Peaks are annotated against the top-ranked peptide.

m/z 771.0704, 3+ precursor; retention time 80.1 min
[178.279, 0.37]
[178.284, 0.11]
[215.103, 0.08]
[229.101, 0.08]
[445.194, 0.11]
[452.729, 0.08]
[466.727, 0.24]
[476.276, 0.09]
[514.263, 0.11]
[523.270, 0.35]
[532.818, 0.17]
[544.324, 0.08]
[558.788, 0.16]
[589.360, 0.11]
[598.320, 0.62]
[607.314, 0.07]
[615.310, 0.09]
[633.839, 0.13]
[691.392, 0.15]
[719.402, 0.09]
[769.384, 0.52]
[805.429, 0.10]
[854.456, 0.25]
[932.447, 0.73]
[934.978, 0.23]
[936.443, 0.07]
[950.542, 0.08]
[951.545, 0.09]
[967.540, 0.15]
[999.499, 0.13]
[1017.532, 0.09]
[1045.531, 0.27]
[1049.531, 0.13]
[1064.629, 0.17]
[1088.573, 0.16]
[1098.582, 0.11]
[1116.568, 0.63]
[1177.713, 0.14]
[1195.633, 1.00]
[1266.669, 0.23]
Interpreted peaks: int(PM) (229.101), b8^2 (466.727), b4 (514.263), b9^2 (523.270), y4 (544.324), b10^2 (558.788), y9^2 (598.320), b11^2 (607.314), b5 (615.310), y10^2 (633.839), y5 (691.392), b7 (769.384), y6 (854.456), b8 (932.447), y7 (967.540), a9 (1017.532), b9 (1045.531), a10 (1088.573), y8 (1098.582), b10 (1116.568), y9 (1195.633), y10 (1266.669)
Call: RLEDTPGYLAPMLYFHFIK (confident)
Mods: none
Elemental formula: C111H163N25O27S
Calculated monoisotopic mass: 2310.1871 Da
Precursor mass error: +1.0 ppm
Share of listed intensity explained: 73%
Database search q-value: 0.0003
From protein: Uncharacterized protein YprB (yprB, P50837)
Observed mass: 2310.189 Da
Order not fixed by the main ion series: R1-D4, P6-G7, H16-K19

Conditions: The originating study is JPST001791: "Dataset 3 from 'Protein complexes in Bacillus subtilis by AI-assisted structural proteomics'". Taxonomy: Bacillus subtilis subsp. subtilis str. 168. In-cell crosslinking mass spectrometry with the cleavable crosslinker DSSO was used to map protein-protein interactions in Bacillus subtilis. For this dataset the soluble proteome of crosslinked cells was separated by protein size exclusion chromatography into pools, each digested, with crosslinked peptides enriched and fractionated by cation exchange and peptide size exclusion chromatography before LC-MS; results were used to validate AlphaFold-Multimer models. The protease used was trypsin. Instrument | Orbitrap Fusion Lumos.